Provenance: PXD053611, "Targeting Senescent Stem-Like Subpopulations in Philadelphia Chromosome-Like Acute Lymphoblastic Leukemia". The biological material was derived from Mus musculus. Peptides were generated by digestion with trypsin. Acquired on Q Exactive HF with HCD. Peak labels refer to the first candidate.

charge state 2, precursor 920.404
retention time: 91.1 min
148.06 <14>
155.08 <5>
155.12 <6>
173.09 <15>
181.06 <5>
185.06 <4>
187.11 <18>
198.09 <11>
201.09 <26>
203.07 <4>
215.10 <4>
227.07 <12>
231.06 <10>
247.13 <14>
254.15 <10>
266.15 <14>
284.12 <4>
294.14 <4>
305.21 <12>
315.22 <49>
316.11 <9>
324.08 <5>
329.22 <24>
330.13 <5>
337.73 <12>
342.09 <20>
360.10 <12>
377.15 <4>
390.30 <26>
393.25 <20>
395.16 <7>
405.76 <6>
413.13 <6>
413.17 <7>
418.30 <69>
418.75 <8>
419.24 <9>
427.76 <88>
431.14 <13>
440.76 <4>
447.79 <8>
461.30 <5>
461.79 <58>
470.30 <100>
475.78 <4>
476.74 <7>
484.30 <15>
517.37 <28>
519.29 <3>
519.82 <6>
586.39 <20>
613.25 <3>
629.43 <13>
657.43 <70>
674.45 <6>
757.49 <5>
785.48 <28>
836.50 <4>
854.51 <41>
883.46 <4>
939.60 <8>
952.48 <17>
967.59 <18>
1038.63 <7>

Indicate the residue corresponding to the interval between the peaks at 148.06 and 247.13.
The gap is 99.07, which matches valine (V), residue mass 99.07.

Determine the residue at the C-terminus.
Glutamate [E].

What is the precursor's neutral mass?
That works out to 1838.793 Da: (m/z − 1.00728) × 2.

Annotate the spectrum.
148.06 = y1, 247.13 = y2, 418.30 = b1, 517.37 = b2, 883.46 = b5, 586.39 = b3-H3PO4, 657.43 = b4-H3PO4, 785.48 = b5-H3PO4, 952.48 = b6-H3PO4, 390.30 = a1, 316.11 = int AED, 330.13 = int DDV, 342.09 = int EDD-H2O, 360.10 = int EDD, 431.14 = int AEDD, 305.21 = whole tag

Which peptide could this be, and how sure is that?
* [TMTpro]-IVS[Phospho]AQS[Phospho]LAEDDVE | high, 99%

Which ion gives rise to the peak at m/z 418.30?
The identity of the m/z 418.30 peak is b1: the first residue (I), charge 1+.